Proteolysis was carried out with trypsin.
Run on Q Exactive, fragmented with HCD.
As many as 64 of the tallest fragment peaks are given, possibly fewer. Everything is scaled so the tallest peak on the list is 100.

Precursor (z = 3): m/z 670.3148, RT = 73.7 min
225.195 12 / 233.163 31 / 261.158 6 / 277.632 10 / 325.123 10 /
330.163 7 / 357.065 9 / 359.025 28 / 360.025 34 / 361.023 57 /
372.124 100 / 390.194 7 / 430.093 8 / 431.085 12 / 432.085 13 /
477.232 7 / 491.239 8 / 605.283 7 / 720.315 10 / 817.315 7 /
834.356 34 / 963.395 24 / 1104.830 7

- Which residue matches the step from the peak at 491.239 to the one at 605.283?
  gap=114.044; residue=asparagine (N); residue mass=114.043

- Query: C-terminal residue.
  Lysine, K.

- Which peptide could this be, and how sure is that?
  FLTDLVDELENDNTDQK
Confidence: confident, 99%

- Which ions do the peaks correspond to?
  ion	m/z
a2	233.163
b2	261.158
int LTD	330.163
y3	390.194
b4	477.232
y4	491.239
y5	605.283
y6	720.315
y7-NH3	817.315
y7	834.356
y8	963.395

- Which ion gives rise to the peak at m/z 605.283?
  That's y5 at m/z 605.283, in other words the last 5 residues (NTDQK), charge 1+.

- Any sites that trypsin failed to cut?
  Zero missed sites.

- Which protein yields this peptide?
  Vacuolar morphogenesis protein 6 (VAM6, Q07468), residues 663 to 679.